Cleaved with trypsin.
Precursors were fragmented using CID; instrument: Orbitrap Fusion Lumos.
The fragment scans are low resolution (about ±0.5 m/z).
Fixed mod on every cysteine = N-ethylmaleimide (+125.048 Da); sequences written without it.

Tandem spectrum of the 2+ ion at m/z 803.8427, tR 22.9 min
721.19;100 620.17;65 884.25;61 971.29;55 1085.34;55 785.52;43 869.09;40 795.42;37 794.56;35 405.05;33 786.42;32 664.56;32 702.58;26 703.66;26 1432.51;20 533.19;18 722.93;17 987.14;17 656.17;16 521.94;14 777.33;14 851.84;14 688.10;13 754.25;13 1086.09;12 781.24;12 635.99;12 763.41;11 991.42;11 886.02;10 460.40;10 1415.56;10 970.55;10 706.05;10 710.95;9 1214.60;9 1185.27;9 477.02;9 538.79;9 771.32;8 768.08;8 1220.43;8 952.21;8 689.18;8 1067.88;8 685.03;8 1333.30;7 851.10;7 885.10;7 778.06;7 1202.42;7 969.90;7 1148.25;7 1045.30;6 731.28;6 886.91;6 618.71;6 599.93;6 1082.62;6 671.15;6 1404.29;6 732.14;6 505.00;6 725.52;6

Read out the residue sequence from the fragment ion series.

Precursor m/z 803.8427, charge 2+, neutral mass 1605.671 Da.

Reading from the C-terminal end, the y series starts at water plus a proton (19.018):
y(n) 405.05: +386.03 = a gap (residues unknown)
y(n) 533.19: +128.14 = K/Q
y(n) 620.17: +86.98 = S
y(n) 721.19: +101.02 = T
y(n) 884.25: +163.06 = Y
y(n) 971.29: +87.04 = S
y(n) 1085.34: +114.05 = N
Interval from the last y ion to the full peptide (MH+): 521.34 = a gap (residues unknown)

Starting from a proton (1.007), the b series reads from the N-terminus:
b(n) 521.94: +520.93 = a gap (residues unknown)
b(n) 635.99: +114.05 = N
b(n) 886.02: +250.03 = a gap that may be H + L/I, or S + Y (this step gives no order)
b(n) 987.14: +101.12 = T
b(n) 1202.42: +215.28 = a gap that may be K/Q + S, or N + T (this step gives no order)
b(n) 1333.30: +130.88 = M
b(n) 1432.51: +99.21 = V
From: last b ion; to: whole peptide (MH+ - H2O); difference: 156.16 = R

Sequence with mass gaps: <520.93>NSYTS(K/Q)MVR.

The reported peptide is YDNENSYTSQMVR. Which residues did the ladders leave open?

520.93 Da is YDNE, whose residues add up to 521.176.
The whole peptide comes to 1605.673 Da, against 1605.671 measured.

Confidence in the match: 99%
Marked peaks: 405.05: y3, 477.02: y8-H2O++, 505.00: b4-NH3, 521.94: b4, 533.19: y4, 620.17: y5, 635.99: b5, 664.56: y11++, 706.05: b6-NH3, 721.19: y6, 794.56: parent-H2O++, 869.09: b7-NH3, 884.25: y7, 885.10: y7 isotope, 886.02: b7, 886.91: b7 isotope, 971.29: y8, 987.14: b8, 1085.34: y9, 1185.27: b10-NH3, 1202.42: b10, 1333.30: b11, 1432.51: b12